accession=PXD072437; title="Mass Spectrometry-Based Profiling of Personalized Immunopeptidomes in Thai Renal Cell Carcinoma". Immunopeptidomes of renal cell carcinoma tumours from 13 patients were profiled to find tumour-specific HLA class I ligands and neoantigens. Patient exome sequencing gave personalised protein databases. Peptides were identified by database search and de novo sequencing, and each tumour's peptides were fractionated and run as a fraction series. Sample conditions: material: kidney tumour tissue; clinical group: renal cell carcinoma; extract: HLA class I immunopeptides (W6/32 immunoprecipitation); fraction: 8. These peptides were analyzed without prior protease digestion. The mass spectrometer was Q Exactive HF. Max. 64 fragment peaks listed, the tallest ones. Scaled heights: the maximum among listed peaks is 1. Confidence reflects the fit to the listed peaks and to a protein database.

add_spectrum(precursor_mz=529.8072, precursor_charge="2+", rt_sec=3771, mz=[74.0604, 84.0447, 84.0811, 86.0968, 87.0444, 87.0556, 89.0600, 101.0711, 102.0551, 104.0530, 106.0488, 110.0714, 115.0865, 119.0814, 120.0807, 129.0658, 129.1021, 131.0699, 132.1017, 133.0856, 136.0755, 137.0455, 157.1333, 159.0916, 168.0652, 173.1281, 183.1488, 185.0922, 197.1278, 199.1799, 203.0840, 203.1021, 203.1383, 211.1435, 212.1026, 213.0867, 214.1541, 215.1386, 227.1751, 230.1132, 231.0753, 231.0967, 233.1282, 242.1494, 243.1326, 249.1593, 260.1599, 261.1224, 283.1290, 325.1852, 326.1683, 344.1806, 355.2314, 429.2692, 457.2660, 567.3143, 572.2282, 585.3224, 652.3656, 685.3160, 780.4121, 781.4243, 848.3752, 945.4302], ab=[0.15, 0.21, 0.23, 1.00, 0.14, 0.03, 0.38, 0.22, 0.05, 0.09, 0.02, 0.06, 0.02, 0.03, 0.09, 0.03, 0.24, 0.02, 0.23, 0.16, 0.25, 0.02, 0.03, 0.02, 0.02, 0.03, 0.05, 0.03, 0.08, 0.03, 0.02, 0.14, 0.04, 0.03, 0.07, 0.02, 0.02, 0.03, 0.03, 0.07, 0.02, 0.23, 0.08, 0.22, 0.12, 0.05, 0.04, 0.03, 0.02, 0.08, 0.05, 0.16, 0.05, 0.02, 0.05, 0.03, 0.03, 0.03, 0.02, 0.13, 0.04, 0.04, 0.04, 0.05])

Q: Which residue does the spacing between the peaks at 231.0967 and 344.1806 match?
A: The gap amounts to 113.0839; the matching residue is leucine or isoleucine (L/I) at residue mass 113.0841.

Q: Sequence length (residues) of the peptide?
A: A total of 9 residues.

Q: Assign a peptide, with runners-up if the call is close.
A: TELLQLTQL
ID confidence: 0.99
Next best: none

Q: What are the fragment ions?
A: Imm-L/I 86.0968, b2 231.0967, y1 132.1017, y2-H2O 242.1494, Imm-Q 101.0711, Imm-E-H2O 84.0447, b3 344.1806, a1 74.0604, a2 203.1021, y2-NH3 243.1326, internal LLQ 355.2314, b4 457.2660, b3-H2O 326.1683, Imm-E 102.0551, y2 260.1599, b5-H2O 567.3143, b5 585.3224, b2-H2O 213.0867, a4 429.2692

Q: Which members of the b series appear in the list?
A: b2, b3, b4 and b5.

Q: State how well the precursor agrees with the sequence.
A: Referenced to the computed m/z of 529.8082, the error is -2.0 ppm.